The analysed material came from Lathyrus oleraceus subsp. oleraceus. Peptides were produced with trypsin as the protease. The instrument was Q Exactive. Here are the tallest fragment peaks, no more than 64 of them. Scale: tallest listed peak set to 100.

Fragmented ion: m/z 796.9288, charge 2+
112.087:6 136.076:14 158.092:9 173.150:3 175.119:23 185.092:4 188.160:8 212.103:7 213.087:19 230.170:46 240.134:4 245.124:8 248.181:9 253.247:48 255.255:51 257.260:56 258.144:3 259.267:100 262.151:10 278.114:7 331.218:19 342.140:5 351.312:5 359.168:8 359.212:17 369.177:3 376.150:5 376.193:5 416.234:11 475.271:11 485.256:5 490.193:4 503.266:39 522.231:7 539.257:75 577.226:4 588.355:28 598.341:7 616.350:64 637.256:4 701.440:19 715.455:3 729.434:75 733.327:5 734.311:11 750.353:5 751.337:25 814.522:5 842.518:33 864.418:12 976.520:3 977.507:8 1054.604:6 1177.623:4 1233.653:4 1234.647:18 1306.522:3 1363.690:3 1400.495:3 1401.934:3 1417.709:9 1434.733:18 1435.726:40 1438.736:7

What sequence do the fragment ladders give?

The precursor has m/z 796.9288 and charge 2+, which gives a neutral mass of 1591.843 Da.

y ions: C-terminus first, starting mass water plus a proton (19.018):
y1 175.119: +156.101 = R
y2 262.151: +87.032 = S
y3 376.193: +114.042 = N
y4 539.257: +163.064 = Y
y6 751.337: +212.080 = a gap that could be D + P
y7 864.418: +113.081 = L/I
y8 977.507: +113.089 = L/I
y10 1177.623: +200.116 = a gap that could be L/I + S, or T + V
y11 1234.647: +57.024 = G
Final y -> MH+: 358.20 = E with the terminal +229.16

b ions in order from the N-terminus, measured from a proton (1.007):
b1 359.212: +358.205 = E with the terminal +229.16
b2 416.234: +57.022 = G
b3 503.266: +87.032 = S
b4 616.350: +113.084 = L/I
b5 729.434: +113.084 = L/I
b6 842.518: +113.084 = L/I
b8 1054.604: +212.086 = a gap that could be D + P

Combined: [TMT6plex]-EGSLLL[212.086 Da]YNSR. These steps give only the mass of each gap. Leu and Ile weigh the same, so both are written L.

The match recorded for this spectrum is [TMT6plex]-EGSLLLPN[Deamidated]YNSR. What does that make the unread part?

Gap 212.086 -> PN[Deamidated] (212.080)
The peptide's calculated mass is 1591.841 Da.

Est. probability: 99%
Annotation:
112.087,imm. R-17
136.076,imm. Y
158.092,y1-17
175.119,y1
185.092,int(PN[Deamidated]-28)
213.087,int(PN[Deamidated])
230.170,cleaved tag
240.134,int(GSL-18)
245.124,y2-17
258.144,int(GSL)
262.151,y2
278.114,int(YN)
331.218,a1
359.168,y3-17
359.212,b1
376.150,int(PN[Deamidated]Y)
376.193,y3
416.234,b2
475.271,a3
485.256,b3-18
490.193,int(PN[Deamidated]YN)
503.266,b3
522.231,y4-17
539.257,y4
577.226,int(PN[Deamidated]YNS)
588.355,a4
598.341,b4-18
616.350,b4
637.256,y5-17
701.440,a5
729.434,b5
733.327,y6-18
734.311,y6-17
751.337,y6
814.522,a6
842.518,b6
864.418,y7
977.507,y8
1054.604,b8
1177.623,y10
1234.647,y11